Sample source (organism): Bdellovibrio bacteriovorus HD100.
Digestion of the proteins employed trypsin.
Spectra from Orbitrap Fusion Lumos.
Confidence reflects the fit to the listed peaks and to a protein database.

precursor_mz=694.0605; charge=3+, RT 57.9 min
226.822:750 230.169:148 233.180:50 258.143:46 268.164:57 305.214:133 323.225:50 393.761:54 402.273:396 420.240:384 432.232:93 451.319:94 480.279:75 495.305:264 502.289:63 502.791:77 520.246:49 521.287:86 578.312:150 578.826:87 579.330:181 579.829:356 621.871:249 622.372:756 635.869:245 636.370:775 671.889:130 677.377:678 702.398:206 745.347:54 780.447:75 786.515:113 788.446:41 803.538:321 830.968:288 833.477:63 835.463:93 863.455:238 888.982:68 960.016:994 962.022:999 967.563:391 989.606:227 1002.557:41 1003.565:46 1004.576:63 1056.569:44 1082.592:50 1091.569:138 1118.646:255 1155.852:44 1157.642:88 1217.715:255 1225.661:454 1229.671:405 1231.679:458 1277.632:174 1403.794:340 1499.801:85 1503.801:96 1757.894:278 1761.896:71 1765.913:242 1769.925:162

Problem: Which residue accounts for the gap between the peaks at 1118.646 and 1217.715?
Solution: That is a gap of 99.069, so it matches valine (V) (residue mass 99.068).

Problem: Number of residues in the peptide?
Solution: Number of residues: 13.

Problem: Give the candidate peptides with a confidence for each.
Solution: [+304.2071]-DTGVWVEGEPVK[+304.2071]R
ID confidence: 99%
Lower-ranked matches: nothing close

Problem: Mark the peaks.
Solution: 258.14 [int TGV]; 305.21 [cleaved tag]; 393.76 [y4-NH3 2+]; 402.27 [y4 2+]; 420.24 [b1]; 495.31 [y6 2+]; 521.29 [b2]; 578.31 [b3]; 677.38 [b4]; 702.40 [y9 2+]; 780.45 [y11 2+]; 786.52 [y4-NH3]; 803.54 [y4]; 830.97 [y12 2+]; 835.46 [a5]; 863.46 [b5]; 989.61 [y6]; 1091.57 [b7]; 1118.65 [y7]; 1217.72 [y8]; 1277.63 [b9]; 1403.79 [y9]

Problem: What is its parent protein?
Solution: Cardiolipin synthetase (Bd2389, Q6MKJ9), residues 158 to 170.

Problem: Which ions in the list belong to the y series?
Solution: y4, y6, y7, y8, y9, y11 and y12.

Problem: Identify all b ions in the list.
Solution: b1, b2, b3, b4, b5, b7 and b9.